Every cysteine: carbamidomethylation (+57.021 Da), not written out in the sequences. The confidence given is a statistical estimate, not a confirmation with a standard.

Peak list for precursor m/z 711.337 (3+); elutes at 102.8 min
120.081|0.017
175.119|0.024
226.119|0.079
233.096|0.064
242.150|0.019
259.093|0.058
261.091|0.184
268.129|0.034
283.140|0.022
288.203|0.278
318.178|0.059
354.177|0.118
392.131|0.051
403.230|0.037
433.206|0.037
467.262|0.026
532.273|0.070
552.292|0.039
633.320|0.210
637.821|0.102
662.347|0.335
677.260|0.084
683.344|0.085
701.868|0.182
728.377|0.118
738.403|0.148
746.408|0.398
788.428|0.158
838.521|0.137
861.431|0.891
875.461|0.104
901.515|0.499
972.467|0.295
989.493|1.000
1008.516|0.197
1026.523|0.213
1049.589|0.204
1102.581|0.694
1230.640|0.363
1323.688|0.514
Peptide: MEMPSTPQQLQN(deam)LTEDIR (firm)
Calculated mass: 2130.9926 Da
Cleavages seen: 13 of 17
Order not fixed by the main ion series: M1-E2, P4-T6, P7-Q8
Assignments:
| m/z | ion |
|---|---|
| 175.12 | y1 |
| 226.12 | int(PQ) |
| 233.10 | a2 |
| 242.15 | int(QL) |
| 261.09 | b2 |
| 288.20 | y2 |
| 354.18 | int(PQQ) |
| 392.13 | b3 |
| 403.23 | y3 |
| 467.26 | int(PQQL) |
| 532.27 | y4 |
| 633.32 | y5 |
| 677.26 | b6 |
| 728.38 | y12^2+ |
| 746.41 | y6 |
| 861.43 | y7 |
| 972.47 | y8-17 |
| 989.49 | y8 |
| 1102.58 | y9 |
| 1230.64 | y10 |

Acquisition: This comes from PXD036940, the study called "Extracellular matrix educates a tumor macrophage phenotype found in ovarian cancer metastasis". Sampled organism(s): Homo sapiens. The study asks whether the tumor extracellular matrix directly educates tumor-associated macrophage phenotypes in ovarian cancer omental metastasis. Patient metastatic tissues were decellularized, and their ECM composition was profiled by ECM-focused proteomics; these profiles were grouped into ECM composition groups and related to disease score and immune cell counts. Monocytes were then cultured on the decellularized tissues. Conditions of this sample: clinical group: ovarian cancer metastasis; extract: ECM enrichment, urea solubilization, trypsin digest. The digest was prepared with trypsin. These spectra were measured on Q Exactive.